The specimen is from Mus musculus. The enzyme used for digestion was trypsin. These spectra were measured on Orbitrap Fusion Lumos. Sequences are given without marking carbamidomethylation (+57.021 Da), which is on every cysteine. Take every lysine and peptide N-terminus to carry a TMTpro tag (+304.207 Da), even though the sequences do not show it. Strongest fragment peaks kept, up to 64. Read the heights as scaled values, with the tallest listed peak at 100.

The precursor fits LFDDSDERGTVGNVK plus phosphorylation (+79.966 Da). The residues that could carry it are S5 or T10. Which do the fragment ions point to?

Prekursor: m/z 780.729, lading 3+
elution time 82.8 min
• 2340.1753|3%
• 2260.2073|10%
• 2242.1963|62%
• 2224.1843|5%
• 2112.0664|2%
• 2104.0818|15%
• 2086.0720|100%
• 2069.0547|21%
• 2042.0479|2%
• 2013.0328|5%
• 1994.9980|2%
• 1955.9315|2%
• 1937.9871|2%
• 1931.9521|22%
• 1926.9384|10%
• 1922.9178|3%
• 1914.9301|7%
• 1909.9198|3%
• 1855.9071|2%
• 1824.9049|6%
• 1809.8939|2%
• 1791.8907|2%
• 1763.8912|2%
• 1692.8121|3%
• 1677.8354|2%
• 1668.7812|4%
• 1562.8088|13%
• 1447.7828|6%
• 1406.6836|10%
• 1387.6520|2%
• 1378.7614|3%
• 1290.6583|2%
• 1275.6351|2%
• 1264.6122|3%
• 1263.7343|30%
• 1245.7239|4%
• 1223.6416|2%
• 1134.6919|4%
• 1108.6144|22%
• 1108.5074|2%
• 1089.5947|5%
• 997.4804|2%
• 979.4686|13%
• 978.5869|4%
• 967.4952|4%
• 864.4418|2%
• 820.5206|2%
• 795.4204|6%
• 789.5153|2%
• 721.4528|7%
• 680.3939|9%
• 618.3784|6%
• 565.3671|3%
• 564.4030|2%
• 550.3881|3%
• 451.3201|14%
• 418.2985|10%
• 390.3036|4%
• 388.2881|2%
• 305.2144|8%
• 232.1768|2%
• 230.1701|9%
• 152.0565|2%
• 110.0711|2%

y7 at 978.5869, y8 at 1134.6919 and y9 at 1263.7343 can be matched with the modification on S5, but not with it on T10. Answer: S5 (LFDDS(+79.97)DERGTVGNVK).

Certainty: 0.99
Peak assignments: y9 1263.7343; y1 451.3201; b6-98 979.4686; y12-98 1562.8088; b1 418.2985; b3 680.3939; cleaved tag 305.2144; y4 721.4528; y14-98 1824.9049; y11-98 1447.7828; b4 795.4204; a1 390.3036; y9-18 1245.7239; y7 978.5869; y8 1134.6919; precursor 2340.1753; b2 565.3671; y10 1378.7614; y2 550.3881; b13-98 1692.8121; b8-98 1264.6122; b5-98 864.4418; b7-98 1108.5074; y5 820.5206; b14-98 1791.8907; y13-98 1677.8354